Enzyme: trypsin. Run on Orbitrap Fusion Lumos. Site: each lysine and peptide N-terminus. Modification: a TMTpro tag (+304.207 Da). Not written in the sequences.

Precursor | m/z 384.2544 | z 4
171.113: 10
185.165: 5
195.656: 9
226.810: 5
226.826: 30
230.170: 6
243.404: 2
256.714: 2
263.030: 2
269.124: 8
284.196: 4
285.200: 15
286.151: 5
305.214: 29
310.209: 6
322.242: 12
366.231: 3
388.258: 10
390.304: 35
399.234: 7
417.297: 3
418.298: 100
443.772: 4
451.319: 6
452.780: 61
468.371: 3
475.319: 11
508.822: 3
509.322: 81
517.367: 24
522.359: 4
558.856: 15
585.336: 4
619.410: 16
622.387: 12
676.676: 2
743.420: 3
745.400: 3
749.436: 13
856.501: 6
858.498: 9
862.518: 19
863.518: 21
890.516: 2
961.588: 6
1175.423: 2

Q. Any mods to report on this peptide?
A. No, nothing to report.

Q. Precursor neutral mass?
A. First m/z − 1.00728, then × 4: 1532.988 Da.

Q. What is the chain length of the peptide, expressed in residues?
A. It has 8 residues.

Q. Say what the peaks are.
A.
mz,ion
451.319,y1
522.359,y2
619.410,y3
310.209,y3²⁺
388.258,y4²⁺
452.780,y5²⁺
509.322,y6²⁺
558.856,y7²⁺
418.298,b1
517.367,b2
443.772,y5-H2O²⁺
390.304,a1
286.151,internal ER
399.234,internal IER
305.214,whole tag

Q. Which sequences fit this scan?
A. IVIERPAK
ID confidence: 99%

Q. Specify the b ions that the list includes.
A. b1 and b2.

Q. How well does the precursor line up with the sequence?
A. Against the calculated m/z of 384.2548, the error is -0.9 ppm.

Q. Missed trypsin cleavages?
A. No missed sites.

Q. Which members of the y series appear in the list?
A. y1, y2, y3, y4, y5, y6 and y7.